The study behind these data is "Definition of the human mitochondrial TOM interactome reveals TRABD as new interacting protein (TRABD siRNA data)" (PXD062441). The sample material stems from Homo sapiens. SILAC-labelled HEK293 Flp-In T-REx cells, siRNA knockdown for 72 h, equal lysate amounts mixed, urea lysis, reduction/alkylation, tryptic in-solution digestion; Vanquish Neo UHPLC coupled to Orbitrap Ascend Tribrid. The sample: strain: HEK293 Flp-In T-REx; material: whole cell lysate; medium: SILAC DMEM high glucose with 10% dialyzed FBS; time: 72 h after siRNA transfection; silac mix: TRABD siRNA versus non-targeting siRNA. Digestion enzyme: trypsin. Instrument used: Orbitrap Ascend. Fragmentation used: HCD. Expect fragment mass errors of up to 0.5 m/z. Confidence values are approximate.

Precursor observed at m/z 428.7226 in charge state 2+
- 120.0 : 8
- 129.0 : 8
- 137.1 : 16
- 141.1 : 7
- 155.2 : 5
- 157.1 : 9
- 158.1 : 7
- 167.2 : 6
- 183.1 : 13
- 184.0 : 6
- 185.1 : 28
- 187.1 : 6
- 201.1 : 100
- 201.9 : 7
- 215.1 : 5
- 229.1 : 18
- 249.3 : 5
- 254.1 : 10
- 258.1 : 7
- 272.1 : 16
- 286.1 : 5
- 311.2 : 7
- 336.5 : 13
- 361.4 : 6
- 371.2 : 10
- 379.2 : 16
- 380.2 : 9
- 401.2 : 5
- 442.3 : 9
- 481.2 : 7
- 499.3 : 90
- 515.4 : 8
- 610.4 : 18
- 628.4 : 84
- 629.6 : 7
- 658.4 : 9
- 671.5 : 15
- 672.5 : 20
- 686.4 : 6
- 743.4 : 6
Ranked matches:
1. DLEGAVSR(+10) - 99%
Monoisotopic mass: 855.4326 Da; Mass error: -2.2 ppm; Share of listed intensity explained: 65%; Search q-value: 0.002; Protein: Pinin (PNN, Q9H307); Residues: 78-85; Taxon: Homo sapiens; Neutral mass: 855.431 Da
Fragment annotation:
167.2: y1-H2O
185.1: y1
201.1: a2
229.1: b2
254.1: y2-H2O
272.1: y2
371.2: y3
442.3: y4
481.2: y5-H2O
499.3: y5
610.4: y6-H2O
628.4: y6
672.5: b7